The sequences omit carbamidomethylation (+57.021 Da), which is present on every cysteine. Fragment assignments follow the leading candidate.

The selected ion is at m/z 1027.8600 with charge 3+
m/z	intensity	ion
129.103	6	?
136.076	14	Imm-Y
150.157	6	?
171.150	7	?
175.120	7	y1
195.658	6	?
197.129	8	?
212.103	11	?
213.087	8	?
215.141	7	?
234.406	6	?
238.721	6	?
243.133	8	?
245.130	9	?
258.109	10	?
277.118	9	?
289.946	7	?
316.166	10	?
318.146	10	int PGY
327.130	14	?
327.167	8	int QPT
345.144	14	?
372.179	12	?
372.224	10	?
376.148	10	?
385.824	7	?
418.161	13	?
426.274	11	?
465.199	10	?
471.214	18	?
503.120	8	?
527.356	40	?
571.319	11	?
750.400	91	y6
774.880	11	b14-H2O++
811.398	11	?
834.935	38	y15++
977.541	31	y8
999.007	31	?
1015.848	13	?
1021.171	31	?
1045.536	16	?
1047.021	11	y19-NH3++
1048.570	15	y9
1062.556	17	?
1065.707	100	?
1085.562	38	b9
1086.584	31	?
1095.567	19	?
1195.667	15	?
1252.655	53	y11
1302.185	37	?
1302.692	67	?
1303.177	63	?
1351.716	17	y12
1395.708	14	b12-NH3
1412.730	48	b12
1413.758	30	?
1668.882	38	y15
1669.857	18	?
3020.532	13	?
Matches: {"KQQPTQFINPETPGYVGFANLPNQVHR selected as M+1": 0.85}
PTMs: none; Intensity explained: 35%; Bonds covered: 8 of 26; From protein: Septin-2 (SEPTIN2, Q15019); Position in protein: 3-29; Protein's organism: Homo sapiens; Observed mass: 3080.558 Da (M+1 peak)

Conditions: The sample material stems from Homo sapiens. The peptide ions were fragmented by HCD.